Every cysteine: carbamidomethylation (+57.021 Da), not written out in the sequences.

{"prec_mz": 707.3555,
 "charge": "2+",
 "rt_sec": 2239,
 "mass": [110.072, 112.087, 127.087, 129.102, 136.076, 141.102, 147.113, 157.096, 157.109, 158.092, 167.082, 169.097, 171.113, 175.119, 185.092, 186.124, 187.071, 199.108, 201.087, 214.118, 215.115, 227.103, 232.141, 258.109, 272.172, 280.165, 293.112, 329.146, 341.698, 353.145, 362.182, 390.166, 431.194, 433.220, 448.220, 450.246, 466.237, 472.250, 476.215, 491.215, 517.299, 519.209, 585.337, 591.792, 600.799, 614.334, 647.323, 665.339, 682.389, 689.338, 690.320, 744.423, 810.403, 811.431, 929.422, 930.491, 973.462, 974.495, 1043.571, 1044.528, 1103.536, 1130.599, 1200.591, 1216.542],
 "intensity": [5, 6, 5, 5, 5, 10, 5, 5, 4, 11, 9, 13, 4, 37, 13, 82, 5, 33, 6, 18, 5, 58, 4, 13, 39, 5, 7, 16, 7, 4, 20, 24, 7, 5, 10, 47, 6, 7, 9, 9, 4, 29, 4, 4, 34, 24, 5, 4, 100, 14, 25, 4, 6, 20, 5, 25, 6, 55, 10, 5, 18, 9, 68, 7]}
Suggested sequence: NVPEYEPIAEPR (confidence 99%)
Modified residues: none
Calculated mass: 1412.6936 Da
Intensity explained: 63%
Bond coverage: 9 of 11
Neutral mass: 1412.696 Da
Stretches of unproven order: N1-V2, A9-E10
Fragment assignments:
R-NH3 immonium	112.087
Y immonium	136.076
y1-H2O	157.109
y1-NH3	158.092
y1	175.119
a2	186.124
int. PE-CO	199.108
int. AE	201.087
b2	214.118
int. PE	227.103
y2	272.172
int. EY	293.112
y6++	341.698
int. PEY	390.166
y4	472.250
int. PEYE	519.209
y5	585.337
y10-H2O++	591.792
y10++	600.799
y6	682.389
y7	811.431
y8	974.495
y9	1103.536
y10	1200.591

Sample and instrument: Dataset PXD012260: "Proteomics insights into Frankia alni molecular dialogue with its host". Species sampled: Frankia alni ACN14a. Sample conditions: strain: ACN14a. Enzyme used for proteolysis: trypsin. The instrument was Q Exactive.